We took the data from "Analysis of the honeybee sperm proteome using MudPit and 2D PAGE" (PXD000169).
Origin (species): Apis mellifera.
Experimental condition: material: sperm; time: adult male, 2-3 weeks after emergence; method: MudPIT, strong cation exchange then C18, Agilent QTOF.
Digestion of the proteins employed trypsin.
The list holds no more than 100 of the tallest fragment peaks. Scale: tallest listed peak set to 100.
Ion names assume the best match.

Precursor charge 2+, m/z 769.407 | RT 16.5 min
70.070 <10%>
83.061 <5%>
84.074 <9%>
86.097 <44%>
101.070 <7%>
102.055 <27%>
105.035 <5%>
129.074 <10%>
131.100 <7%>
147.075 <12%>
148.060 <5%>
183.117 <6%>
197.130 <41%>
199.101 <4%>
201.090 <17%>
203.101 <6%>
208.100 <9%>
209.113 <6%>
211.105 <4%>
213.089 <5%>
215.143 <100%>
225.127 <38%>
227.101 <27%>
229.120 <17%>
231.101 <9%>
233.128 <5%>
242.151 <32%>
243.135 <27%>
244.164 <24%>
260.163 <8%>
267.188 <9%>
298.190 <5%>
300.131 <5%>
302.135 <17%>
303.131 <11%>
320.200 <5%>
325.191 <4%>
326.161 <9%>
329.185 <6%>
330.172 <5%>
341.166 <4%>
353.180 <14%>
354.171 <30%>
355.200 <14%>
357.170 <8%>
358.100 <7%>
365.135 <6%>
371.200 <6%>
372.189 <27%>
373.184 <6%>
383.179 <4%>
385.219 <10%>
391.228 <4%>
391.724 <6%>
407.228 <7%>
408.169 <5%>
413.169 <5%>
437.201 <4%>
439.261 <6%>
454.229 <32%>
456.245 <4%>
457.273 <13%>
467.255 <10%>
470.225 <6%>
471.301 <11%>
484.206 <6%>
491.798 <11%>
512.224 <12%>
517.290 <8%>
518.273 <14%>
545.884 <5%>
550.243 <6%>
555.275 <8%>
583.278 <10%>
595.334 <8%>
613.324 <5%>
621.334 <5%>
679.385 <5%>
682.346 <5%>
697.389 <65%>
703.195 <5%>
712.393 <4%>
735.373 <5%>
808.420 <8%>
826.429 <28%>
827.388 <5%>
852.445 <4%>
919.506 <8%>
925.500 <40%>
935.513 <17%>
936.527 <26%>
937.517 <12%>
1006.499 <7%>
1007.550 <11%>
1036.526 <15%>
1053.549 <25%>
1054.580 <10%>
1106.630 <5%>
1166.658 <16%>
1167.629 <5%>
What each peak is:
imm. L/I 86.097
imm. Q 101.070
a1 102.055
int(VE-H2O) 211.105
a2 215.143
b2-H2O 225.127
int(EP) 227.101
int(VE) 229.120
int(IQ) 242.151
b2 243.135
y2 244.164
int(VQP) 325.191
int(EIQ-H2O) 353.180
b3-H2O 354.171
y3-NH3 355.200
int(EIQ) 371.200
b3 372.189
int(QVEP) 454.229
b4-H2O 467.255
y4 471.301
y9-H2O(2+) 518.273
b5 613.324
y6-H2O 679.385
y6 697.389
b6 712.393
y7-H2O 808.420
y7 826.429
y8 925.500
y9-NH3 1036.526
y9 1053.549
y10 1166.658
Candidate: EIEIQVEPEVQPK
Est. probability: 99%
Molecular formula: C68H112N16O24
Calculated mass: 1536.8035 Da
Explained intensity: 56%
Bonds covered: 8 of 12
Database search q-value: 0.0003
From protein: Titin-like (LOC107964791, A0A7M7SPD7)
Position in protein: 868-880
Precursor neutral mass: 1536.799 Da
Residues whose order the peaks leave open: E1-I2, P8-E9, V10-Q11, P12-K13